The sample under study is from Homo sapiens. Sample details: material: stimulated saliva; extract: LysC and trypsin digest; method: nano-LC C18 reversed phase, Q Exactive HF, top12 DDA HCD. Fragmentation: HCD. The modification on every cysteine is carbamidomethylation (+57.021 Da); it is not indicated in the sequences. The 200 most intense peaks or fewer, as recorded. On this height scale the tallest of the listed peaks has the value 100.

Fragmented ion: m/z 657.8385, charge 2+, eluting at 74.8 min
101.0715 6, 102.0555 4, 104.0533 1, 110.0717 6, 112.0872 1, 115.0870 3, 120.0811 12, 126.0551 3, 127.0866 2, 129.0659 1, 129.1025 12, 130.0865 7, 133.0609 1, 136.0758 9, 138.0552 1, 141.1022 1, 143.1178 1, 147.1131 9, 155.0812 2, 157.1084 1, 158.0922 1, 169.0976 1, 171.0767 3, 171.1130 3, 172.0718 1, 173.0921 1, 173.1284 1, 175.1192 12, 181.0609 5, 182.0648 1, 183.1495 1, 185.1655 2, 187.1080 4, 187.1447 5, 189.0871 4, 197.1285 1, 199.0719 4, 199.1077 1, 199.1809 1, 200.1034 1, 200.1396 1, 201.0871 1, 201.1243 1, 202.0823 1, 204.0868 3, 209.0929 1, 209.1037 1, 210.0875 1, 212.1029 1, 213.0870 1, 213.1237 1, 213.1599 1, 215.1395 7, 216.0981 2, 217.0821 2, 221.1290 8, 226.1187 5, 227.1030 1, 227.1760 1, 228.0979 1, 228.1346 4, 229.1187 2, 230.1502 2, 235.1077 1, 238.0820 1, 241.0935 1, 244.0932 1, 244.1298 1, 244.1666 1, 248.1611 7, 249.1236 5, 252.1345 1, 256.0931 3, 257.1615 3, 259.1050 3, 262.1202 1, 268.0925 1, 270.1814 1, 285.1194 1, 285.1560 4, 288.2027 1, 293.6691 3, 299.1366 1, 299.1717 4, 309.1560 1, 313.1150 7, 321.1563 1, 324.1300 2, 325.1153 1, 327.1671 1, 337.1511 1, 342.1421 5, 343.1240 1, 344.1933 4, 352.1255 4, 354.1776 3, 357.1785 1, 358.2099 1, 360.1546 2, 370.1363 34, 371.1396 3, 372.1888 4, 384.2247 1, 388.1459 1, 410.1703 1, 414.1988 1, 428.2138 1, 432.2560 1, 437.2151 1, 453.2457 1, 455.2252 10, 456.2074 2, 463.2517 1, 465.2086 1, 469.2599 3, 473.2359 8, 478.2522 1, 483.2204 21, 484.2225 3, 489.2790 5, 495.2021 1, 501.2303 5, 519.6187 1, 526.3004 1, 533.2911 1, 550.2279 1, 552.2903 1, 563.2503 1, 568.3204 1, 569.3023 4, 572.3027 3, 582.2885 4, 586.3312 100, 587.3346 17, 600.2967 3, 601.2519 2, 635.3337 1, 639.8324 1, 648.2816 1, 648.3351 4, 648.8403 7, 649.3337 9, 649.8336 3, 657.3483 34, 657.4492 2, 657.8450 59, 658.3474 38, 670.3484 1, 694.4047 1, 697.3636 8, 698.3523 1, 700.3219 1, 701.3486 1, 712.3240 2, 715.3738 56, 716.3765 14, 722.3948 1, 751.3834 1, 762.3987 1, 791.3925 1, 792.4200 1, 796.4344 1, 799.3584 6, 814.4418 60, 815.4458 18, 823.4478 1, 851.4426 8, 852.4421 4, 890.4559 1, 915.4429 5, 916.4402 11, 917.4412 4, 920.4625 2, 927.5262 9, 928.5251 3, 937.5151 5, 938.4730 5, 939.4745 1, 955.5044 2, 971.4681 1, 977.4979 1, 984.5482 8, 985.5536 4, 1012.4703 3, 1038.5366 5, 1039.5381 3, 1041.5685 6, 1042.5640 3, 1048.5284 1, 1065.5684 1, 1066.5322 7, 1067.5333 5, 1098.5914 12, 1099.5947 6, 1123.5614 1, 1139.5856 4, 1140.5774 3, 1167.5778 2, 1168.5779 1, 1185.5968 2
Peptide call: ESGGGLVQ(deam)PGGSLR
Certainty: 99%
Elemental formula: C54H91N17O21; Share of listed intensity explained: 50%; Backbone bonds with an ion: 11 of 13; Stretches of unproven order: E1-S2, G11-S12
Peak identities: a1 102.0555, immonium R-NH3 112.0872, int. PG-CO 127.0866, int. GL-CO 143.1178, int. PG 155.0812, y1-H2O 157.1084, y1-NH3 158.0922, int. GL 171.1130, int. GGG 172.0718, int. SL-CO 173.1284, y1 175.1192, int. LV-CO 185.1655, a2 189.0871, b2-H2O 199.0719, int. Q(deam)P-CO 199.1077, int. SL 201.1243, int. SGG 202.0823, int. PGG 212.1029, int. LV 213.1599, b2 217.0821, int. Q(deam)P 227.1030, int. GGL 228.1346, int. VQ(deam) 229.1187, b3-H2O 256.0931, int. SGGG 259.1050, int. GLV 270.1814, int. GGGL 285.1560, y2 288.2027, int. PGGS 299.1366, b4-H2O 313.1150, y3-NH3 358.2099, a5 360.1546, b5-H2O 370.1363, b5-H2O iso1 371.1396, b5 388.1459, y4 432.2560, a6 473.2359, b6-H2O 483.2204, b6-H2O iso1 484.2225, y5 489.2790, b6 501.2303, y6-H2O 568.3204, y6-NH3 569.3023, a7 572.3027, b7-H2O 582.2885, y6 586.3312, y6 iso1 587.3346, b7 600.2967, y7-H2O 697.3636, y7-NH3 698.3523, y7 715.3738, y7 iso1 716.3765, y8-H2O 796.4344, y8 814.4418, y8 iso1 815.4458, y9 927.5262, y9 iso1 928.5251, y10 984.5482, y10 iso1 985.5536, y11 1041.5685, y11 iso1 1042.5640, y12 1098.5914, y12 iso1 1099.5947